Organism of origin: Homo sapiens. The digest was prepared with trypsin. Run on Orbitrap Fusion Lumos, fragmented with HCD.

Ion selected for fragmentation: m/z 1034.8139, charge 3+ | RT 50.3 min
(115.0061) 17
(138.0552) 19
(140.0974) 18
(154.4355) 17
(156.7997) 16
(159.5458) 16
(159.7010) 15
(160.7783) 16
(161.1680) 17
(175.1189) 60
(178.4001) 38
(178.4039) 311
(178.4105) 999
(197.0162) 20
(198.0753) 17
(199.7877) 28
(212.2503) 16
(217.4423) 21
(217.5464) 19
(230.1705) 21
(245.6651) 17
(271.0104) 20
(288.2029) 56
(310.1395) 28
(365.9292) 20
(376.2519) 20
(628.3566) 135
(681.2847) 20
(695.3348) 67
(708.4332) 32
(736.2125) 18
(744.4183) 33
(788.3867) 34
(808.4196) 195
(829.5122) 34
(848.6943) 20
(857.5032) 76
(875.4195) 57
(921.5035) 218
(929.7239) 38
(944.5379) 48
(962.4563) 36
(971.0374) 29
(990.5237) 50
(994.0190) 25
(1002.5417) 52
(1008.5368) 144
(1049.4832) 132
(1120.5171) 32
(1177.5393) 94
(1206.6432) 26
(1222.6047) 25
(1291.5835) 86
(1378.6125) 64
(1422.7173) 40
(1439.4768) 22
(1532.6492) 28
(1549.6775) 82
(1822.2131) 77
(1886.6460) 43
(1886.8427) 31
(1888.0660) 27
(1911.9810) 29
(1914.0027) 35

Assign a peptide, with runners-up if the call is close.
[TMTpro]-GM[Oxidation]EGLISPTEAM[Oxidation]GNSNGASSSC[Carbamidomethyl]PGWLR
Match confidence: very high, 99%
Lower-ranked matches: none found

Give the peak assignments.
175.1189 y_1 +R, 288.2029 y_2 +L, 628.3566 y_5 +PGW, 788.3867 y_6 +C[Carbamidomethyl], 875.4195 y_7 +S, 962.4563 y_8 +S, 1049.4832 y_9 +S, 1120.5171 y_10 +A, 1177.5393 y_11 +G, 1291.5835 y_12 +N, 1378.6125 y_13 +S, 1549.6775 y_15 +GN, 695.3348 b_4, 808.4196 b_5 +L, 921.5035 b_6 +I, 1008.5368 b_7 +S, 1206.6432 b_9 +PT, 1532.6492 y_15-NH3, 744.4183 b_5-CH4SO, 857.5032 b_6-CH4SO, 944.5379 b_7-CH4SO, 990.5237 b_7-H2O

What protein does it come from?
Serine/threonine-protein kinase Nek9 (NEK9, Q8TD19), residues 787 to 813.

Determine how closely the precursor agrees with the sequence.
Compared with the calculated m/z (1034.8132), the error amounts to +0.7 ppm.

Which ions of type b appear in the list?
b4, b5, b6, b7 and b9.